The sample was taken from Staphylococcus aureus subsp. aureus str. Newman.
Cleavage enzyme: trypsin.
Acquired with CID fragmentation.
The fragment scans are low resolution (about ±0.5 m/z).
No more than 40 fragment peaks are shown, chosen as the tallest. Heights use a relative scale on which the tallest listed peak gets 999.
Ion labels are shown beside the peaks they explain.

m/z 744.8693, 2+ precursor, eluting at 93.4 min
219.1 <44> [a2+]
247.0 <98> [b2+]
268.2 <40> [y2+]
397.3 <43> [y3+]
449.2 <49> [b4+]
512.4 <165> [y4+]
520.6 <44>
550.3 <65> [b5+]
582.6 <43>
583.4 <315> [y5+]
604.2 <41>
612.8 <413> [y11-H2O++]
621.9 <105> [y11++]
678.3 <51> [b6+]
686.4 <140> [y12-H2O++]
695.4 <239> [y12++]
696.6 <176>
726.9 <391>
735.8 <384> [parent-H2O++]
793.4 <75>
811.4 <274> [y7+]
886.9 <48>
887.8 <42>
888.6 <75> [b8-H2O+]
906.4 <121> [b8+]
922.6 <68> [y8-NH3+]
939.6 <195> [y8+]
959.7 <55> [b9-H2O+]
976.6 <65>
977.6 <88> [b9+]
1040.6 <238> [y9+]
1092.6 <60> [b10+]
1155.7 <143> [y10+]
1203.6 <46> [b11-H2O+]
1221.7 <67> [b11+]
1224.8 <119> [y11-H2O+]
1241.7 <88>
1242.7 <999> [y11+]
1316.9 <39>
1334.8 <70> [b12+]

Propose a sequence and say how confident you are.
VFSDTQDIADELK(+8)
Assignment confidence: 99%

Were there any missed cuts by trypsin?
No site was missed.

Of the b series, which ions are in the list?
b2, b4, b5, b6, b8, b9, b10, b11 and b12.

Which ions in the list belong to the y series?
y2, y3, y4, y5, y7, y8, y9, y10, y11 and y12.